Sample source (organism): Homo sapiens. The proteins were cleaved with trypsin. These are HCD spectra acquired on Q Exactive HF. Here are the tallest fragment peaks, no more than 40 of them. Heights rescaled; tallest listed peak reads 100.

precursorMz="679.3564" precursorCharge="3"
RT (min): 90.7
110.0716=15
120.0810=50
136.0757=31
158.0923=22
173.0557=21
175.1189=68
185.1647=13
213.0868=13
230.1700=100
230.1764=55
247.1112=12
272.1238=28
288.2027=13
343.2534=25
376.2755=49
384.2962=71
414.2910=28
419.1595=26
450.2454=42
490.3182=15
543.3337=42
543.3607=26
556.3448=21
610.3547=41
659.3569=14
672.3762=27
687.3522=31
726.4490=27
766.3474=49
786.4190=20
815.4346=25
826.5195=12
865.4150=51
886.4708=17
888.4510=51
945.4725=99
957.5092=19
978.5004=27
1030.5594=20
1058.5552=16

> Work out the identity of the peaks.
y1: 175.1189
y3: 450.2454
y6: 766.3474
y7: 865.4150
y8: 978.5004
b1: 343.2534
b2: 414.2910
b3: 543.3337
b4: 672.3762
b6: 888.4510
b7: 945.4725
b8: 1058.5552
y1-NH3: 158.0923
a8: 1030.5594
internal-DG: 173.0557
immonium F: 120.0810
tag ion: 230.1700

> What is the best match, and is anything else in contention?
  (+229.16)-LAEETDGIIVSNDQFR: near certain, 99%
Further peaks fit a co-eluting peptide: (+229.16)-VEEIDAAILR/2 at m/z 679.40, with y2 288.2027, y5 543.3607, b5 815.4346, b6 886.4708, b7 957.5092